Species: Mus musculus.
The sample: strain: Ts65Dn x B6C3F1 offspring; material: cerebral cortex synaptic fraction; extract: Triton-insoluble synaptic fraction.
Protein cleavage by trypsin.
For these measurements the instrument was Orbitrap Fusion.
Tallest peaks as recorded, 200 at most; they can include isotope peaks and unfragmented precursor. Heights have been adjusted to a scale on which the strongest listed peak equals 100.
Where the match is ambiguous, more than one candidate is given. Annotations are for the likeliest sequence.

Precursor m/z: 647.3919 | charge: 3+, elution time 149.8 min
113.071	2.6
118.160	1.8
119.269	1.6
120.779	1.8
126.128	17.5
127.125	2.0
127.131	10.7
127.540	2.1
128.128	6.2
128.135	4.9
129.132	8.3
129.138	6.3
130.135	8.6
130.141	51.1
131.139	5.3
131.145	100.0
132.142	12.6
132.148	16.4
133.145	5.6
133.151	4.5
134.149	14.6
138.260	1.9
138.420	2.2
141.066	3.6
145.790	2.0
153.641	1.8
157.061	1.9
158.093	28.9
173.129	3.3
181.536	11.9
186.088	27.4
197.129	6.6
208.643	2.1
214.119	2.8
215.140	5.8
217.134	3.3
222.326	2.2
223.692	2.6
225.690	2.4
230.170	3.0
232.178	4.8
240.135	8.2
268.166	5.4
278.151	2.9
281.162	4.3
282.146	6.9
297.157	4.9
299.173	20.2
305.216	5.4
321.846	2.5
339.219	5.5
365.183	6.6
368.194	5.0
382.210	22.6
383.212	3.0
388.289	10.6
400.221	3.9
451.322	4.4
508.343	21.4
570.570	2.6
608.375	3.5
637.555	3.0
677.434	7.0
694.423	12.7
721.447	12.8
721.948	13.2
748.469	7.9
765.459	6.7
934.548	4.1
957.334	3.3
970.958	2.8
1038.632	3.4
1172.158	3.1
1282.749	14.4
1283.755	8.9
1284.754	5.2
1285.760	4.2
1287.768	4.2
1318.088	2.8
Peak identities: y1 (451.322), y2 (508.343), y3 (694.423), y4 (765.459), y7(2+) (721.447), b2 (186.088), b3 (299.173), b4 (400.221), b3-H2O (281.162), b3-NH3 (282.146), b4-H2O (382.210), a2 (158.093), VP internal (197.129), IT internal (215.140), PFK(+304.21) internal (677.434), PFK(+304.21)A internal (748.469), PFK(+304.21)AW internal (934.548), cleaved tag (305.216), reporter ion (126.128), reporter ion (127.125), reporter ion (127.131), reporter ion (128.128), reporter ion (128.135), reporter ion (129.132), reporter ion (129.138), reporter ion (130.135), reporter ion (130.141), reporter ion (131.139), reporter ion (131.145), reporter ion (132.142), reporter ion (132.148), reporter ion (133.145), reporter ion (133.151), reporter ion (134.149), b4-H2O isotope (383.212), y7(2+) isotope (721.948)
Assignment: NAITVPFK(+304.21)AWGK(+304.21), 99%
PTMs: a TMTpro tag on K8 and a TMTpro tag on K12; Formula: C80[13C]14H148N18[15N]4O21; Calculated monoisotopic mass: 1939.1540 Da; Precursor error: -0.1 ppm; Explained intensity: 74%; Residues the ladder does not order: N1-A2, P6-K8